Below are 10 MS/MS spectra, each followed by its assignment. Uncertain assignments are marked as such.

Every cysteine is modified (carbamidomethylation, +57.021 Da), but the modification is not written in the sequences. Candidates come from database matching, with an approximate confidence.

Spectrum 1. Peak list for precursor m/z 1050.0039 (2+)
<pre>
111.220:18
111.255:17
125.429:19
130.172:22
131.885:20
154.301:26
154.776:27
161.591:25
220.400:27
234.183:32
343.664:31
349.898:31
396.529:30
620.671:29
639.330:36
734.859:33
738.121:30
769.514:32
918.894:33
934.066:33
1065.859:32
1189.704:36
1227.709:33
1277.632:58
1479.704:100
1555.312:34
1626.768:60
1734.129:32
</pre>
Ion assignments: 1277.632 y10, 1479.704 y12, 1626.768 y13
Best match: ATSNVFAMFDQSQIQEFK(+8)
Posterior probability: 60%

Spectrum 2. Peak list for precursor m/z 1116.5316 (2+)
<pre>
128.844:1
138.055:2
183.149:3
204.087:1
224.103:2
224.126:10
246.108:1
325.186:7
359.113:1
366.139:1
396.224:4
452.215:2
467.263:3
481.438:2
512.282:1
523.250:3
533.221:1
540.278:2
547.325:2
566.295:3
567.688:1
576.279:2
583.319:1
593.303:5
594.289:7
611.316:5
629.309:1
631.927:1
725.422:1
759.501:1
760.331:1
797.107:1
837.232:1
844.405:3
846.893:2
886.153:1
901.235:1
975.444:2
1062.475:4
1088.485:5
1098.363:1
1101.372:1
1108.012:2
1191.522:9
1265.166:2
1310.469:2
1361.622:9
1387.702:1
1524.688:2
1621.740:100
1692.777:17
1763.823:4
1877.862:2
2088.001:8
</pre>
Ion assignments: 224.103 b3-H2O, 325.186 internal PLN, 396.224 internal PLNA, 452.215 b5-NH3, 467.263 internal PLNAA, 512.282 a6, 523.250 b6-NH3, 540.278 b6, 583.319 a7, 593.303 b7-H2O, 594.289 b7-NH3, 611.316 b7, 629.309 y5, 844.405 y7, 846.893 y15++, 975.444 y8, 1062.475 y9, 1108.012 precursor-NH3++, 1191.522 y10, 1361.622 y12, 1524.688 y13, 1621.740 y14, 1692.777 y15, 1763.823 y16, 1877.862 y17, 2088.001 y19
Best match: GSPLNAAPYGIESMSQDTEVR(+10)
Posterior probability: 99%
Chemical formula: C87[13C]6H148N22[15N]4O35S
Species: Homo sapiens
Stretches of unproven order: G1-S2, P3-L4, G10-I11, S15-Q16, D17-R21

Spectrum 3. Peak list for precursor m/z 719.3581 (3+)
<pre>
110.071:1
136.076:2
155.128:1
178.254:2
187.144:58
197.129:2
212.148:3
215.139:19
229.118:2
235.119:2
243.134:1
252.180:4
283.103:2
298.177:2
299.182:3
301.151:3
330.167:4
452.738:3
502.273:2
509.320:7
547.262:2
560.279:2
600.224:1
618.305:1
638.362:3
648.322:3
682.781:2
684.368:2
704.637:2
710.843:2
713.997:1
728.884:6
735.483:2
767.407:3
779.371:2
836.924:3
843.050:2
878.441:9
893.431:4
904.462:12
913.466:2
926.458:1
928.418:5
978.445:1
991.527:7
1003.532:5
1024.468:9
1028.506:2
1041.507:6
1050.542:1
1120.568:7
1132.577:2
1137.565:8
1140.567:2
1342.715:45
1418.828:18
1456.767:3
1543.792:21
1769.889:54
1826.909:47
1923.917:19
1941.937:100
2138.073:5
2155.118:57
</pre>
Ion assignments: 110.071 imm. H, 155.128 y1, 187.144 a2, 197.129 b2-H2O, 212.148 y2, 215.139 b2, 229.118 internal LD, 243.134 internal LE, 298.177 internal PLS, 299.182 y3, 330.167 b3, 452.738 y8++, 502.273 y9++, 509.320 y5, 638.362 y6, 728.884 y13++, 767.407 y7, 836.924 y15++, 904.462 y8, 1003.532 y9, 1132.577 y10, 1342.715 y12, 1456.767 y13, 1543.792 y14, 1769.889 y16, 1826.909 y17, 1923.917 y18-H2O, 1941.937 y18
Best match: TLDGPESNPLEVHEEPLSGK(+8)
Posterior probability: 99%
Chemical formula: C86[13C]6H146N22[15N]2O35
Species: Homo sapiens
Stretches of unproven order: T1-L2, P9-L10, P16-L17

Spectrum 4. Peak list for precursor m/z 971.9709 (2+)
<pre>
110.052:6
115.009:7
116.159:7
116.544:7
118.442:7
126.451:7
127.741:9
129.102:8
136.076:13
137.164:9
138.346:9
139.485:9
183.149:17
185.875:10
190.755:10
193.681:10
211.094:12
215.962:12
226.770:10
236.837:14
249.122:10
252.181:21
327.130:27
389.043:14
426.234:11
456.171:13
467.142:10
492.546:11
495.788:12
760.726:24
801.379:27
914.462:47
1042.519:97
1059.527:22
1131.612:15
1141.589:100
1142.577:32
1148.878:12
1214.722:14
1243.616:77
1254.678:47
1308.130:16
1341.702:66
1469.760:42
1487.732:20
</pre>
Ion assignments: 327.130 b3-H2O, 456.171 b4-H2O, 801.379 y6, 914.462 y7, 1042.519 y8, 1141.589 y9, 1142.577 b10, 1254.678 y10, 1341.702 y11, 1469.760 y12
Best match: ESQEQSLVQLEATEWR(+10)
Posterior probability: 90%
Chemical formula: C76[13C]6H129N19[15N]4O31
Species: Homo sapiens
Stretches of unproven order: E1-E4, E11-R16

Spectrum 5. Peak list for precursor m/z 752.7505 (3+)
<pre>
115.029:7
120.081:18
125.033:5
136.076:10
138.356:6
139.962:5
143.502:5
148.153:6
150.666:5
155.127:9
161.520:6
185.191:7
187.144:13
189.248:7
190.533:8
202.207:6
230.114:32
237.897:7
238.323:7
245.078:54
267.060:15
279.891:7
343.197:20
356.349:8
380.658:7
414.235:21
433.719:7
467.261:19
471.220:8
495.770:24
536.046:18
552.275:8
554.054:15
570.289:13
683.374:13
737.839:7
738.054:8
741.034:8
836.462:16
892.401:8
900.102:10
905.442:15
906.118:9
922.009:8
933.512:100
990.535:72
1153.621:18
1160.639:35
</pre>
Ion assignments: 155.127 y1, 230.114 b2, 343.197 b3, 414.235 b4, 467.261 y9++, 471.220 internal PGSQT, 495.770 y10++, 570.289 internal PGSQTV, 836.462 y8, 922.009 y19++, 933.512 y9, 990.535 y10, 1153.621 b12, 1160.639 y12
Best match: TQIAPGSQTVLGIGPGPADLIDK(+8)
Posterior probability: 90%
Chemical formula: C93[13C]6H166N24[15N]2O33
Species: Homo sapiens
Stretches of unproven order: T1-Q2, P5-L11, G16-D22

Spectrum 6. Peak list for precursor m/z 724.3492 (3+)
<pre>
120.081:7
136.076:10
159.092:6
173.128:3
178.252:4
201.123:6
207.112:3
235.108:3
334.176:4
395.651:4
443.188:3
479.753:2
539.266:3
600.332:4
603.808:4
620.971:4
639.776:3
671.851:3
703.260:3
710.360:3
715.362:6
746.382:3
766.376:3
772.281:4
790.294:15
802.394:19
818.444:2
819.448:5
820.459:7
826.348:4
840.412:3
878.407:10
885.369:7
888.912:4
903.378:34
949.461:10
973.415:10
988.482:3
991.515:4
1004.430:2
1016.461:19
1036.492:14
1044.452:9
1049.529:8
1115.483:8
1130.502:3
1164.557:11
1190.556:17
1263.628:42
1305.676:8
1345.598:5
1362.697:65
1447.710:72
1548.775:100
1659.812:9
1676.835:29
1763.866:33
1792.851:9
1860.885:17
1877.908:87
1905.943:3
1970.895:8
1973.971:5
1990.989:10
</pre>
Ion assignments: 120.081 imm. F, 136.076 imm. Y, 173.128 a2, 201.123 b2, 600.332 y5, 715.362 y6, 802.394 y7, 949.461 y8, 1036.492 y9, 1970.895 y19
Best match: LSPPSSSAASSYSFSDLNSTR(+10)
Posterior probability: 85%
Chemical formula: C85[13C]6H141N21[15N]4O36
Species: Homo sapiens
Stretches of unproven order: L1-S2, P3-Y12, L17-R21

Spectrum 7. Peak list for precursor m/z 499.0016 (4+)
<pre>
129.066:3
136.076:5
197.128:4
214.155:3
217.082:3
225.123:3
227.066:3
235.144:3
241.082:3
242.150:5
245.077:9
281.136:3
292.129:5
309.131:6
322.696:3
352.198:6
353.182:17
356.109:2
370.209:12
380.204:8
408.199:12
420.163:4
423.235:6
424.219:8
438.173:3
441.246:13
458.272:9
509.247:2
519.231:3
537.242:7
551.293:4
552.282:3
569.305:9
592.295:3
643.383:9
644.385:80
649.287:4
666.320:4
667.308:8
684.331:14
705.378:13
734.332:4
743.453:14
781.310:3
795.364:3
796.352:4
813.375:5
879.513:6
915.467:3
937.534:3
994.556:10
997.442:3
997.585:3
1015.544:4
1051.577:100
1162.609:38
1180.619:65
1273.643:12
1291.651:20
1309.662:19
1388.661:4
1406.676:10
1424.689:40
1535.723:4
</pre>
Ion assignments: 197.128 internal VP, 214.155 a2, 217.082 internal DE-CO, 225.123 b2-NH3, 227.066 internal DE-H2O, 242.150 b2, 245.077 internal DE, 309.131 internal GGGH, 322.696 y5++, 352.198 b3-H2O, 353.182 b3-NH3, 370.209 b3, 423.235 b4-H2O, 424.219 b4-NH3, 441.246 b4, 551.293 b5-H2O, 552.282 b5-NH3, 569.305 b5, 644.385 y5, 666.320 b6-H2O, 667.308 b6-NH3, 684.331 b6, 743.453 y6, 795.364 b7-H2O, 796.352 b7-NH3, 813.375 b7, 937.534 y8, 994.556 y9, 1051.577 y10, 1162.609 y11-H2O, 1180.619 y11, 1291.651 y12-H2O, 1309.662 y12, 1406.676 y13-H2O, 1424.689 y13, 1535.723 y14-NH3
Best match: QLQAQDEEGGGHVPER(+10)PK(+8)
Posterior probability: 99%
Chemical formula: C70[13C]12H131N21[15N]6O30
Species: Homo sapiens
Stretches of unproven order: Q1-L2, G11-H12, P14-K18

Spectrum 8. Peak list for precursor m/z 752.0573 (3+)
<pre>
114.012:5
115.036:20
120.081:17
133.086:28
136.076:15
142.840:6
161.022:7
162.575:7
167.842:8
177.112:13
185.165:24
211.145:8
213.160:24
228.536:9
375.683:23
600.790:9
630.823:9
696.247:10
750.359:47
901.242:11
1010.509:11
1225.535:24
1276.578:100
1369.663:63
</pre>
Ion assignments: 120.081 imm. F, 185.165 a2, 211.145 internal LP, 213.160 b2, 375.683 y6++, 750.359 y6, 1010.509 y8, 1369.663 y11
Best match: VLASSLNSLPDFFLPEAMHR(+10)
Posterior probability: 60%

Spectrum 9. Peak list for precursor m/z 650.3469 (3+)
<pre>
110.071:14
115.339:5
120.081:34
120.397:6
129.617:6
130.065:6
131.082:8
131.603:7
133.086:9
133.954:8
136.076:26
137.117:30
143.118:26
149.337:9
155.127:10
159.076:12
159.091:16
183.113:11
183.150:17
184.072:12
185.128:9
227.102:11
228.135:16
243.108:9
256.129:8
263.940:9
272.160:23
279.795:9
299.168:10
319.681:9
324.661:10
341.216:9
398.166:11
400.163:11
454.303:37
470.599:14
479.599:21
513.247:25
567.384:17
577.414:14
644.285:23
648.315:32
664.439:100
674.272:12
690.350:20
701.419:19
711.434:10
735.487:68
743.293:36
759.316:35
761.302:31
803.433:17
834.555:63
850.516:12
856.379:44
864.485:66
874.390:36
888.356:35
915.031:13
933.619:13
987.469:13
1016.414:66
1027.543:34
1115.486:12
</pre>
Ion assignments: 110.071 imm. H, 120.081 imm. F, 137.117 y1-H2O, 155.127 y1, 256.129 internal GTP, 400.163 b3, 513.247 b4, 577.414 y5, 644.285 b5, 735.487 y7, 759.316 b6, 834.555 y8, 888.356 b7, 933.619 y9, 1016.414 b8, 1115.486 b9
Best match: DHFLMDEQVVGTPLLVK(+8)
Posterior probability: 99%
Chemical formula: C82[13C]6H141N19[15N]2O26S
Species: Homo sapiens
Stretches of unproven order: D1-F3, G11-T12, P13-V16

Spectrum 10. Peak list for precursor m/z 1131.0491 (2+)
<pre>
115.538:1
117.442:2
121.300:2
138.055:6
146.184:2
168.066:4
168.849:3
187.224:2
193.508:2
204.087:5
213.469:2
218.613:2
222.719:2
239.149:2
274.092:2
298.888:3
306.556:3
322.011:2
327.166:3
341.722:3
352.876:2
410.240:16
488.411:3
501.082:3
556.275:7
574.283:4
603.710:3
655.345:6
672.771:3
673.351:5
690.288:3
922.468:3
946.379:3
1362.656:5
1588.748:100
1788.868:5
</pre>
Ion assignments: 410.240 y3, 556.275 b6-H2O, 574.283 b6, 655.345 b7-H2O, 673.351 b7, 1362.656 y12, 1588.748 y14, 1788.868 y16
Best match: SGQSLTVPESTYTSIQGDPQR(+10)
Posterior probability: 90%
Chemical formula: C88[13C]6H151N23[15N]4O37
Species: Homo sapiens
Stretches of unproven order: S1-L5, P8-E9, S10-D18, P19-R21

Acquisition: Source organism: Homo sapiens. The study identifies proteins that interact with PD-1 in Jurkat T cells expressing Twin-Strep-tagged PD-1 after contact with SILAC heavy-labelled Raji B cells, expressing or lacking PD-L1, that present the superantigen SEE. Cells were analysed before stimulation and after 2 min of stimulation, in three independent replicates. For digestion, trypsin was used. The peptides were measured on Orbitrap Fusion Lumos. Processing: isotope clusters collapsed and converted to charge 1; other peaks left as measured.